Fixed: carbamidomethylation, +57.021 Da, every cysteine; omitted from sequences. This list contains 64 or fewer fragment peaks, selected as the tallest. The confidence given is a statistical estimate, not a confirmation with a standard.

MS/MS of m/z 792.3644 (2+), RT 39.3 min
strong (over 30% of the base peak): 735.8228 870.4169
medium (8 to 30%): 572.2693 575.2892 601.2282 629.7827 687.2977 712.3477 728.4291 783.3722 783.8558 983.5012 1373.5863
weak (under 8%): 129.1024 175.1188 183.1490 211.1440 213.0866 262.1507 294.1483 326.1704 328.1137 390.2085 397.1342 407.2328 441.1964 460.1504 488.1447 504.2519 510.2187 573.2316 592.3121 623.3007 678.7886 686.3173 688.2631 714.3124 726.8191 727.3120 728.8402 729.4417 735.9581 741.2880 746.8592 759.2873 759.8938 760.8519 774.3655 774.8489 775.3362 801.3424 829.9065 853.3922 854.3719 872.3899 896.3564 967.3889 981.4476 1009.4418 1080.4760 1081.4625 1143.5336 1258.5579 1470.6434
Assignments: 175.1188 y1, 262.1507 y2, 390.2085 y3, 504.2519 y4, 575.2892 y5, 712.3477 y6, 870.4169 y8, 983.5012 y9, 1143.5336 y10, 572.2693 y10^2, 1258.5579 y11, 629.7827 y11^2, 1373.5863 y12, 687.2977 y12^2, 1470.6434 y13, 735.8228 y13^2, 211.1440 b2, 326.1704 b3, 441.1964 b4, 601.2282 b5, 714.3124 b6, 801.3424 b7, 1009.4418 b9, 1080.4760 b10, 853.3922 y8-NH3, 678.7886 y12-NH3^2, 726.8191 y13-H2O^2, 727.3120 y13-NH3^2, 854.3719 b8-H2O, 183.1490 a2, 573.2316 a5, 686.3173 a6, 981.4476 a9, 783.8558 precursor-NH3^2, 213.0866 int PD, 328.1137 int PDD, 488.1447 int PDDC, 688.2631 int PDDCIS
Top candidate: IPDDCISAHANQSR
Est. probability: 99%
Modifications: only the fixed ones; Monoisotopic mass: 1582.7158 Da; Precursor error: -1.0 ppm; Share of listed intensity explained: 77%; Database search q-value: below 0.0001; Precursor neutral mass: 1582.714 Da; Order not shown by the fragments: none

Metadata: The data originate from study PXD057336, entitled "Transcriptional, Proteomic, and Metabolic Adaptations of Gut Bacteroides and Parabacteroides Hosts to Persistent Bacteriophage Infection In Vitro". Digest: trypsin. Spectra were acquired by HCD fragmentation; the instrument was Orbitrap Exploris 480.